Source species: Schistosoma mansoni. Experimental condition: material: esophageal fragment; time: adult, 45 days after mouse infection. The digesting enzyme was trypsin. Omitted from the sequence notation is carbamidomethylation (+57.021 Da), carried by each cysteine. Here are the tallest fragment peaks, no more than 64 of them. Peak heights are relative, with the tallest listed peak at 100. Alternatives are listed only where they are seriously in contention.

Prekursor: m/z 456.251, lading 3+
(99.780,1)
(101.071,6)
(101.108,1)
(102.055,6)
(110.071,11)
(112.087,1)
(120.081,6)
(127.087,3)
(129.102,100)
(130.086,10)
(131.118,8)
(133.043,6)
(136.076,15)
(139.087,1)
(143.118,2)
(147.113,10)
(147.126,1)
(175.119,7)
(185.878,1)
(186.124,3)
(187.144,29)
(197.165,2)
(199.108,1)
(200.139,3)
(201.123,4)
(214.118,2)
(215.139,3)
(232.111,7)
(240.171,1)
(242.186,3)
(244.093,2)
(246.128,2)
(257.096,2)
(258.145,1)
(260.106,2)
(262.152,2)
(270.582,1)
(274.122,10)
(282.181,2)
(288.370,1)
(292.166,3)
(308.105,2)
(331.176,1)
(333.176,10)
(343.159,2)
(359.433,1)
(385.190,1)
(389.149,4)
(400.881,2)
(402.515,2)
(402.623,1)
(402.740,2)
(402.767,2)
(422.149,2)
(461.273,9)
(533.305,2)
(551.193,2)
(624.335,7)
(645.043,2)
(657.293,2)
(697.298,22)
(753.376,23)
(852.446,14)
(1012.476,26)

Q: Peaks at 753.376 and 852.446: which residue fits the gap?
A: Difference 99.070, in line with valine (V) (residue mass 99.068).

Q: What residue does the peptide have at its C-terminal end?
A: K, lysine.

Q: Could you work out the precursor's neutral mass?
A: With 1.00728 as the proton mass, (m/z − 1.00728) × 3 = 1365.731 Da.

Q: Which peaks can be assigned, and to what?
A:
147.113 y1 +K
333.176 y3 +GE
461.273 y4 +K
624.335 y5 +Y
753.376 y6 +E
852.446 y7 +V
1012.476 y8 +C
242.186 b2 +LK
129.102 y1-H2O
130.086 y1-NH3
258.145 y2-H2O
389.149 internal CVE
101.108 imm K
102.055 imm E
133.043 imm C(cam)
136.076 imm Y

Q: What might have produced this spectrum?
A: LKICVEYKGEK, near certain, 99%

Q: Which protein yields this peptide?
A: Heat shock 70 kDa protein homolog (P08418), residues 99 to 109 (other genes whose proteins hold it: 3).

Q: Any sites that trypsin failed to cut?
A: Missed sites: 2, after K2 and K8.

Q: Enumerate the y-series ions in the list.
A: y1, y3, y4, y5, y6, y7 and y8.

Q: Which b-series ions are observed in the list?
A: b2.